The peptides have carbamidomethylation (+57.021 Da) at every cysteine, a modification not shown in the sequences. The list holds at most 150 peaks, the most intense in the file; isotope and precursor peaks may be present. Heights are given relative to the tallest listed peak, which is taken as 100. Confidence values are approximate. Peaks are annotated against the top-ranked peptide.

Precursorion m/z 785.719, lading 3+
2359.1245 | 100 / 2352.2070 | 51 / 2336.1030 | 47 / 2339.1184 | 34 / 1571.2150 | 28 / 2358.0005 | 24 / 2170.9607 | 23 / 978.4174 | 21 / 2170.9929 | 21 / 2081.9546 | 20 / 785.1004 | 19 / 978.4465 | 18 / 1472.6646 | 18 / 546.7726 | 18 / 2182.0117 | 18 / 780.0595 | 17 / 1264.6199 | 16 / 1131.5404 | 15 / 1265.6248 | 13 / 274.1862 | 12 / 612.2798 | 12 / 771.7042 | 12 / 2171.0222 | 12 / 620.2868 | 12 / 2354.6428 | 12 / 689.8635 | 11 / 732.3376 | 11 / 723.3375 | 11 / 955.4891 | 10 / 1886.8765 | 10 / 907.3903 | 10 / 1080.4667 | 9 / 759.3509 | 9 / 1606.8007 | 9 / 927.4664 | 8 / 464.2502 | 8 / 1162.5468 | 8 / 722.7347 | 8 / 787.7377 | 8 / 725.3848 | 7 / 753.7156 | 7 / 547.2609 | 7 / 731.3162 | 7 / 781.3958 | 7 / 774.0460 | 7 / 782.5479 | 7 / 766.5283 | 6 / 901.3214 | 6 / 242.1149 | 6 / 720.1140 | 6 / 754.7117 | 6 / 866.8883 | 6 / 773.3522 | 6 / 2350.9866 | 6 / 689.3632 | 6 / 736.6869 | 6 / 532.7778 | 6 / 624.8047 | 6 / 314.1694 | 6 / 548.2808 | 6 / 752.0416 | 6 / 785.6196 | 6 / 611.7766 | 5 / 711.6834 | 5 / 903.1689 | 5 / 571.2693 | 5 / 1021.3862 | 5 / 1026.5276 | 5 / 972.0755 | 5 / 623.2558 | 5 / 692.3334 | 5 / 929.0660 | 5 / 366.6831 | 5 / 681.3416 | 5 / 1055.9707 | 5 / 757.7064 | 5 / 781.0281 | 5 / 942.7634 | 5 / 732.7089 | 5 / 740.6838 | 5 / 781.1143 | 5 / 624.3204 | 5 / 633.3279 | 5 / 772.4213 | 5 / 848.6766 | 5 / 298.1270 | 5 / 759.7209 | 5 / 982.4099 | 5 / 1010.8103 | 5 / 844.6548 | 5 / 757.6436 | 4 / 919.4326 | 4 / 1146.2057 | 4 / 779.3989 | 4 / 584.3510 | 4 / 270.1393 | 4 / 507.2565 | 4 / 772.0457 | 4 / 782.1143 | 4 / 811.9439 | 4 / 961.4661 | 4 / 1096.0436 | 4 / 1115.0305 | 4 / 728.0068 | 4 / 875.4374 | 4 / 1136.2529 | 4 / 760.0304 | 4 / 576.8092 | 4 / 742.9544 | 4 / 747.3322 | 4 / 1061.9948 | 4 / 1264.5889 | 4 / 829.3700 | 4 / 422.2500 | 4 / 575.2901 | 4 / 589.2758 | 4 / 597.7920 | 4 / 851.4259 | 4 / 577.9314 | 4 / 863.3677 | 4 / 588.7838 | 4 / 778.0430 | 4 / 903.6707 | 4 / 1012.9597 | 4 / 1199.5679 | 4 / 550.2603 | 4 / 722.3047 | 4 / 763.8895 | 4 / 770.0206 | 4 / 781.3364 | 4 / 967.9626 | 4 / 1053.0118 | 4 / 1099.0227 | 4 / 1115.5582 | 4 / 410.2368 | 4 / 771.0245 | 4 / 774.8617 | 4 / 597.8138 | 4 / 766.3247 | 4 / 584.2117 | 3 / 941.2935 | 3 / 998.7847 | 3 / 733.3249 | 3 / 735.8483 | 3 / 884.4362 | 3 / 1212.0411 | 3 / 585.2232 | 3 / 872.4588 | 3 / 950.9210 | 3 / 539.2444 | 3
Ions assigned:
274.1862,y2
546.7726,b9²⁺
588.7838,b10-NH3²⁺
620.2868,y5
689.3632,b12²⁺
692.3334,y13-NH3²⁺
731.3162,y6-H2O
759.3509,b6
907.3903,y8
955.4891,b8
967.9626,b18-H2O²⁺
978.4174,y9
1012.9597,y19-H2O²⁺
1162.5468,y11
1264.6199,b11
1265.6248,b11 isotope
1606.8007,b15
2081.9546,b19
2182.0117,y20-NH3
Top candidate: RREGMEPVHTAIATGQ(deam)GCEVR (0.95)
Modifications: deamidation on Q16
Chemical formula: C95H159N33O33S2
Bond coverage: 10 of 20
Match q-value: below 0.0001
Species: Chryseobacterium nematophagum

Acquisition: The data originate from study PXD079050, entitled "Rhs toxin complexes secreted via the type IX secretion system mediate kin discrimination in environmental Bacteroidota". The origin of the sample is Chryseobacterium nematophagum. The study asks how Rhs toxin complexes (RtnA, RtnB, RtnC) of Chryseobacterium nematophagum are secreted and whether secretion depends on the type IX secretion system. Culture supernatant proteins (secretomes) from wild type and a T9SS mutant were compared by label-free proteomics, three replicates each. Experimental condition: material: culture supernatant (secreted proteins); genotype: wild type; time: overnight culture; extract: TCA precipitation. Proteins were subjected to digestion with trypsin. The peptides were measured on timsTOF HT.